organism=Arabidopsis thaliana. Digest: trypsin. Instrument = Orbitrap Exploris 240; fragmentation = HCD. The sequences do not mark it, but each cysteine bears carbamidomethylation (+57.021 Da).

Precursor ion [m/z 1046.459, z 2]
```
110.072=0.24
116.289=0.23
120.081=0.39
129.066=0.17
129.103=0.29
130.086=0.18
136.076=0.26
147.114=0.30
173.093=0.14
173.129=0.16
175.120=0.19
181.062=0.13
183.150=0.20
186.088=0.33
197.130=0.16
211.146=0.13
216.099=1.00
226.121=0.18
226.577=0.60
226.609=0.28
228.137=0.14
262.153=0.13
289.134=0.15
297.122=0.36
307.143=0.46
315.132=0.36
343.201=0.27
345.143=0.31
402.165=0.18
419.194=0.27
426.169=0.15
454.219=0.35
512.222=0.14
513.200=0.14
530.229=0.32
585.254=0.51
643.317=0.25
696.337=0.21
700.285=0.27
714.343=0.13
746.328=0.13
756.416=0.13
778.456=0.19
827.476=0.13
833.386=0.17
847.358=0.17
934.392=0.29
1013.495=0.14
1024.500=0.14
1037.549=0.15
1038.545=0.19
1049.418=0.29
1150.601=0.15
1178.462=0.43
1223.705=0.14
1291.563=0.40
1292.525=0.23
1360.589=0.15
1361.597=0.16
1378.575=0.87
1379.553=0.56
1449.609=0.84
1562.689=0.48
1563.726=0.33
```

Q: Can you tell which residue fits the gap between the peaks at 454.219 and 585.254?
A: The residue mass of methionine (M) is 131.040, which matches the gap of 131.035.

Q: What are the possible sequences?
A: SQEGQLASLEDSFDMFCK, probability 99%

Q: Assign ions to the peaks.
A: 147.114 [y1], 307.143 [y2], 454.219 [y3], 585.254 [y4], 700.285 [y5], 847.358 [y6], 934.392 [y7], 1049.418 [y8], 1178.462 [y9], 1291.563 [y10], 1378.575 [y11], 1449.609 [y12], 1562.689 [y13], 216.099 [b2], 345.143 [b3], 402.165 [b4], 530.229 [b5], 643.317 [b6], 714.343 [b7], 129.103 [y1-H2O], 130.086 [y1-NH3], 289.134 [y2-H2O], 1360.589 [y11-H2O], 512.222 [b5-H2O], 513.200 [b5-NH3], 696.337 [b7-H2O], 186.088 [internal-GQ], 297.122 [internal-QEG-H2O], 315.132 [internal-QEG], 120.081 [imm F], 1361.597 [y11-H2O iso1]

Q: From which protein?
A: Cytosolic sulfotransferase 16 (SOT16, Q9C9D0), residues 183 to 200 (not unique: other genes encoding it, 2).